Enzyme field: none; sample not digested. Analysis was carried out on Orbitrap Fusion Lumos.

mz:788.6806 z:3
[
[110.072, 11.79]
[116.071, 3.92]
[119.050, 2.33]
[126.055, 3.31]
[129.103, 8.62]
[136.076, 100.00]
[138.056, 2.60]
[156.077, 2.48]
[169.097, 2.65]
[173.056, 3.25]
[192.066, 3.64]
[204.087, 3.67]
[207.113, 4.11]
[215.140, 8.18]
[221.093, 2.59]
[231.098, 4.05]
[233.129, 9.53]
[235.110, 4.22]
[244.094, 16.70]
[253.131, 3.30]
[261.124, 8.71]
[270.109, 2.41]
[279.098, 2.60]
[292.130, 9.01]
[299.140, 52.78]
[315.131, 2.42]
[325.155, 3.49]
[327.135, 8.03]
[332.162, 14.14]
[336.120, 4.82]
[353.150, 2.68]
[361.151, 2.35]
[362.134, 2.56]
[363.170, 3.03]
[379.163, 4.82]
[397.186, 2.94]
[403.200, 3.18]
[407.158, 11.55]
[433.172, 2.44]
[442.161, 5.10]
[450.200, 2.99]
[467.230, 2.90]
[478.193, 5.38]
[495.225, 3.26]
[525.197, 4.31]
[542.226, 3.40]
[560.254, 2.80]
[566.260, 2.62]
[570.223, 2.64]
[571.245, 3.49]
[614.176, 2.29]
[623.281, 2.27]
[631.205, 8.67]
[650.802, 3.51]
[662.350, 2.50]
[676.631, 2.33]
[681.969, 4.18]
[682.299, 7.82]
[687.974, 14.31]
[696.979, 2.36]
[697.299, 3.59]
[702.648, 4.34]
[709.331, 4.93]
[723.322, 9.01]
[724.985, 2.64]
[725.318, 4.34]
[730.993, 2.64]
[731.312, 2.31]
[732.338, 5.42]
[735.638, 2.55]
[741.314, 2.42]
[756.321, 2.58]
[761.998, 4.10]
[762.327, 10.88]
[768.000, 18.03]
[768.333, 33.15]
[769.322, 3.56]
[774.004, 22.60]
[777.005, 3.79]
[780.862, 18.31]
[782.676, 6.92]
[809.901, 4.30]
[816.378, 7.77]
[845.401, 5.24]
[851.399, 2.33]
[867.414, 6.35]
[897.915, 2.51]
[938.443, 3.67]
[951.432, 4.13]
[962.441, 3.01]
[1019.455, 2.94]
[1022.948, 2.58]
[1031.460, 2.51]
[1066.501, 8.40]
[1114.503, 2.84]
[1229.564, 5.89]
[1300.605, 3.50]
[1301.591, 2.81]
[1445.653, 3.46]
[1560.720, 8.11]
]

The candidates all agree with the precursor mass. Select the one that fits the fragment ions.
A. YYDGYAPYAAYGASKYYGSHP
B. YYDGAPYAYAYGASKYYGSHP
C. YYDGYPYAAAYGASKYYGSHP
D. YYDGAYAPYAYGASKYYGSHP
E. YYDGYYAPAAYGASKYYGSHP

YYDGAYAPYAYGASKYYGSHP, listed as D.

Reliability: near certain
Peaks accounted for:
- imm. H, 110.072
- y(1), 116.071
- imm. Y, 136.076
- int AP, 169.097
- int DG, 173.056
- int AY-CO, 207.113
- int YG, 221.093
- int PY-CO, 233.129
- int AY, 235.110
- int DGA, 244.094
- y(2), 253.131
- int PY, 261.124
- int YD, 279.098
- int GAY, 292.130
- a(2), 299.140
- b(2), 327.135
- int YAP, 332.162
- int YDG, 336.120
- y(6)-H2O++, 353.150
- int GAYA, 363.170
- int YGAS, 379.163
- y(4), 397.186
- int AYAP, 403.200
- int YDGA, 407.158
- b(3), 442.161
- int YAPY, 495.225
- a(5), 542.226
- y(5), 560.254
- b(5), 570.223
- int PYAYGA, 623.281
- y(12)++, 650.802
- y(6), 723.322
- y(13)++, 732.338
- y(14)++, 780.862
- prec-H2O+++, 782.676
- y(15)++, 816.378
- y(7), 851.399
- y(16)++, 897.915
- y(8), 938.443
- y(19)++, 1019.455
- y(10), 1066.501
- y(11), 1229.564
- y(12), 1300.605
- y(13)-H2O, 1445.653
- y(14), 1560.720